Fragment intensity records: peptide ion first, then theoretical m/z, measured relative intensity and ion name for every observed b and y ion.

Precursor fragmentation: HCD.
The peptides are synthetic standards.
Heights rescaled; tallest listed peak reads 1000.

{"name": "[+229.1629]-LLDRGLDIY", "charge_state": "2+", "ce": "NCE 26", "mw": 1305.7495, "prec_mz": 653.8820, "mz_values": [506.803, 563.345, 571.365, 736.399], "intensity_values": [1000, 200, 100, 100], "ion": ["b7^2", "b8^2", "b3", "y6"]}

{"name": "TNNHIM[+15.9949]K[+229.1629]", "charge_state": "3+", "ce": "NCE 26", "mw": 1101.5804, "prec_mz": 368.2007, "mz_values": [216.098, 262.159, 318.701, 376.276, 387.231, 444.252, 467.200, 501.274, 523.311, 636.395], "intensity_values": [100, 50, 40, 410, 470, 520, 30, 1000, 430, 270], "ion": ["b2", "y2^2", "y3^2", "y1", "y4^2", "y5^2", "b4", "y6^2", "y2", "y3"]}

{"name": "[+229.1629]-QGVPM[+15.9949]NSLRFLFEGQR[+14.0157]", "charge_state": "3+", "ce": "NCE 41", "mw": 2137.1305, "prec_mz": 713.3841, "mz_values": [120.081, 189.135, 317.193, 358.229, 374.215, 415.250, 503.257, 514.319, 533.793, 590.335, 611.371, 614.837, 633.851, 650.326, 688.371, 690.873, 758.407, 763.410, 910.478, 911.480, 975.509], "intensity_values": [200, 600, 20, 300, 410, 520, 110, 1000, 40, 60, 20, 20, 50, 220, 20, 80, 30, 170, 200, 110, 20], "ion": ["imm F", "y1", "y2", "b1", "y3", "b2", "y4", "b3", "y8^2", "y9^2", "b4", "b9^2", "y10^2", "y5", "b10^2", "y11^2", "b5", "y6", "y7", "b14^2", "b15^2"]}

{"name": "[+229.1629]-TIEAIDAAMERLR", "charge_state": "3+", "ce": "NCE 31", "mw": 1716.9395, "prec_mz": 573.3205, "mz_values": [175.119, 288.203, 331.218, 352.697, 388.216, 423.734, 444.304, 481.248, 637.830, 644.382, 694.372, 704.387, 715.879, 757.466, 772.421, 775.424, 846.461, 872.493, 943.530, 961.488, 1014.567], "intensity_values": [180, 30, 60, 20, 20, 1000, 70, 30, 20, 290, 50, 20, 70, 50, 70, 20, 30, 310, 30, 20, 20], "ion": ["y1", "y2", "b1", "y5^2", "y6^2", "y7^2", "y3", "y8^2", "y11^2", "b4", "y12^2", "y5", "b11^2", "b5", "b12^2", "y6", "y7", "b6", "b7", "y8", "b8"]}

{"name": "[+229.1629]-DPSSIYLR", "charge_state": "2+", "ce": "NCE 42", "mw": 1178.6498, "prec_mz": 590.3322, "mz_values": [175.119, 288.203, 345.197, 442.250, 451.266, 529.282, 564.350, 616.314, 651.382, 729.398, 738.414, 835.467, 892.461], "intensity_values": [610, 60, 1000, 80, 40, 50, 20, 370, 20, 190, 20, 380, 50], "ion": ["y1", "y2", "b1", "b2", "y3", "b3", "y4", "b4", "y5", "b5", "y6", "y7", "b6"]}

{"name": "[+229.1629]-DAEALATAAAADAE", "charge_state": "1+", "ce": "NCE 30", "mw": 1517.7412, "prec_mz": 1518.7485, "mz_values": [345.197, 416.234, 545.277, 547.236, 616.314, 729.398, 800.435, 901.483, 972.520, 1043.557, 1114.594, 1185.631, 1300.658, 1371.695], "intensity_values": [210, 120, 480, 10, 800, 1000, 930, 580, 400, 570, 340, 130, 210, 40], "ion": ["b1", "b2", "b3", "y6", "b4", "b5", "b6", "b7", "b8", "b9", "b10", "b11", "b12", "b13"]}

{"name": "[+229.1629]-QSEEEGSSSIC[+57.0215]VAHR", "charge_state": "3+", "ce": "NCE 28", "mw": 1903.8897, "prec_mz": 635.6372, "mz_values": [175.119, 312.178, 321.661, 378.203, 383.215, 421.719, 465.235, 482.283, 508.751, 537.261, 574.303, 601.783, 642.314, 703.346, 755.398, 832.389, 842.430, 865.896, 889.410, 929.462, 976.442, 1063.474, 1150.506], "intensity_values": [214, 214, 214, 143, 357, 214, 214, 214, 143, 214, 214, 71, 1000, 286, 286, 286, 286, 71, 214, 214, 143, 71, 71], "ion": ["y1", "y2", "y5^2", "y6^2", "y3", "y7^2", "y8^2", "y4", "y9^2", "y10^2", "b3", "y11^2", "y5", "b4", "y6", "b5", "y7", "b14^2", "b6", "y8", "b7", "b8", "b9"]}

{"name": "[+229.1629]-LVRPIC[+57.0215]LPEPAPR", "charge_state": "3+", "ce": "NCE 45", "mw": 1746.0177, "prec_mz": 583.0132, "mz_values": [175.119, 272.172, 299.716, 343.209, 343.254, 348.242, 404.784, 440.262, 442.323, 484.799, 541.341, 569.304, 589.868, 598.424, 654.389, 666.357, 702.915, 779.441, 939.472, 968.591, 1081.675, 1149.609, 1307.771], "intensity_values": [510, 260, 70, 30, 340, 20, 50, 1000, 180, 230, 160, 20, 100, 20, 220, 320, 30, 70, 90, 30, 30, 180, 40], "ion": ["y1", "y2", "b3^2", "y3", "b1", "b4^2", "b5^2", "y4", "b2", "b6^2", "b7^2", "y5", "b8^2", "b3", "b9^2", "y6", "b10^2", "y7", "y8", "b6", "b7", "y10", "b9"]}

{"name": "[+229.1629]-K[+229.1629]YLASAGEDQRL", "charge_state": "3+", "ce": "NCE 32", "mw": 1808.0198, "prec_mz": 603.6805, "mz_values": [288.203, 294.218, 375.749, 416.262, 432.291, 467.810, 511.326, 531.289, 546.845, 575.355, 587.428, 639.877, 697.390, 717.353, 761.419, 788.390, 863.576, 875.422, 946.459, 1059.543], "intensity_values": [10, 40, 80, 690, 170, 120, 90, 20, 90, 60, 10, 120, 1000, 40, 20, 20, 10, 50, 50, 10], "ion": ["y2", "b1^2", "b2^2", "y3", "b3^2", "b4^2", "b5^2", "y4", "b6^2", "b7^2", "b1", "b8^2", "b9^2", "y6", "b10^2", "y7", "b3", "y8", "y9", "y10"]}

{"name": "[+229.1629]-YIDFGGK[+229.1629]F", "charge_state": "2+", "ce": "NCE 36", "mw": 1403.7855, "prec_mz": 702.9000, "mz_values": [166.086, 506.318, 523.344, 580.366, 620.361, 621.345, 637.387, 768.413, 784.456, 825.434, 882.456, 899.482], "intensity_values": [30, 200, 100, 130, 110, 1000, 340, 150, 670, 120, 110, 350], "ion": ["y1", "b2", "y2", "y3", "b7^2", "b3", "y4", "b4", "y5", "b5", "b6", "y6"]}